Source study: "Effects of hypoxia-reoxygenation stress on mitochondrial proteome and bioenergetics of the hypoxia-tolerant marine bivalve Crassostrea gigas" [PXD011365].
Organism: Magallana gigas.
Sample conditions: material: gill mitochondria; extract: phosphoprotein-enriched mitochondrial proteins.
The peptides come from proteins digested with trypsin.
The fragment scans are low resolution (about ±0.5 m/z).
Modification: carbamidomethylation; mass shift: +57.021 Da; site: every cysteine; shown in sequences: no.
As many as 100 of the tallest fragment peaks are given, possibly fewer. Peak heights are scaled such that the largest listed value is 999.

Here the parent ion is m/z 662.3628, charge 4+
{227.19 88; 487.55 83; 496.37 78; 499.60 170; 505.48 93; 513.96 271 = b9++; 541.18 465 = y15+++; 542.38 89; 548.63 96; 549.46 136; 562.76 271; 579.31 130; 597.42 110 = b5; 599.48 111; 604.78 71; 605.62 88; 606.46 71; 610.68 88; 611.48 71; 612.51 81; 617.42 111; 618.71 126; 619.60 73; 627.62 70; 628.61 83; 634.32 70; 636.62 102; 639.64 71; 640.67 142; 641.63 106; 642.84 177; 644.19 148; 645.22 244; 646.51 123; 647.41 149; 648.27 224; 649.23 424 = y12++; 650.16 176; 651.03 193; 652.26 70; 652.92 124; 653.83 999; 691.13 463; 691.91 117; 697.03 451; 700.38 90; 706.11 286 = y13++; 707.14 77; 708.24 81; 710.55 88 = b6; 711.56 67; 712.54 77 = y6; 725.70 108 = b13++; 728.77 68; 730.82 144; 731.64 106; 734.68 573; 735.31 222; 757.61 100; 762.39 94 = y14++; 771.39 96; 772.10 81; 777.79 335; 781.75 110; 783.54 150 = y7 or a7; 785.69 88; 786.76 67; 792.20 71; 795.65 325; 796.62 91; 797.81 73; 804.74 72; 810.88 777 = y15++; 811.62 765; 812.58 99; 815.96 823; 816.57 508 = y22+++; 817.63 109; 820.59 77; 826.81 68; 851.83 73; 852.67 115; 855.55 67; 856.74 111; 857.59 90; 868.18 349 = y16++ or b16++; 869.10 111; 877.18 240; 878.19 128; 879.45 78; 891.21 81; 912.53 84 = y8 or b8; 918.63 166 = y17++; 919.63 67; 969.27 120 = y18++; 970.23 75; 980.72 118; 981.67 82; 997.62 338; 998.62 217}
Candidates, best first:
- AKHFLITTNPLNVLATEAELDHAK, 99%
Mods: none; Formula: C119H192N32O36; Mass error: +1.7 ppm; Intensity explained: 23%; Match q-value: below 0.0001